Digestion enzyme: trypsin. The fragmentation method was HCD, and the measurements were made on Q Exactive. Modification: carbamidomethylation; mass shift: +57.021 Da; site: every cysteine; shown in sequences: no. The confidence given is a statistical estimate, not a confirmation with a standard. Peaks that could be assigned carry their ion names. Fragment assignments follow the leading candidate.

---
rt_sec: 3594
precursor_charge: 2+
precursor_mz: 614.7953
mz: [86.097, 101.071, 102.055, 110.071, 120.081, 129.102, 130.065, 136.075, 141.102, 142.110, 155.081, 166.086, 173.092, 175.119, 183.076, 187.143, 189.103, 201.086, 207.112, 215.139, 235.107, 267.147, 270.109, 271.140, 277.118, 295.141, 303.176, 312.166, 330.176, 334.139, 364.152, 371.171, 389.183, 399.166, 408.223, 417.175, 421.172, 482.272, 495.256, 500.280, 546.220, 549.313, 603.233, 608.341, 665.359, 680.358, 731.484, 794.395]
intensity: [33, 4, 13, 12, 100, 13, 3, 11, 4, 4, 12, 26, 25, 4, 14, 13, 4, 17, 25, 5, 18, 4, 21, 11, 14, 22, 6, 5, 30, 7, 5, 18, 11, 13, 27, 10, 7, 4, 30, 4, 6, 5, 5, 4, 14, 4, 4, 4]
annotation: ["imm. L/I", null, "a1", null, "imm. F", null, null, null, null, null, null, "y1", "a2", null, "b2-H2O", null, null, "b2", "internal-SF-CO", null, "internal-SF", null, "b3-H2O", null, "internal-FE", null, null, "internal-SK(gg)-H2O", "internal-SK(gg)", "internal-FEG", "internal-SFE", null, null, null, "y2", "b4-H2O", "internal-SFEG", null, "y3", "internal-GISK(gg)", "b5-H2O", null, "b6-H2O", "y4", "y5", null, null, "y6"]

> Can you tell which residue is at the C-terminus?
Residue: phenylalanine (F).

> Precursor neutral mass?
M = (m/z − 1.00728) × 2 = 1227.576 Da.

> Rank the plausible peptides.
EASFEGISK(gg)F
Certainty: 99%

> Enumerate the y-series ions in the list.
y1, y2, y3, y4, y5 and y6.

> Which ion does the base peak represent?
m/z 120.081 corresponds to imm. F, i.e. the immonium ion of phenylalanine.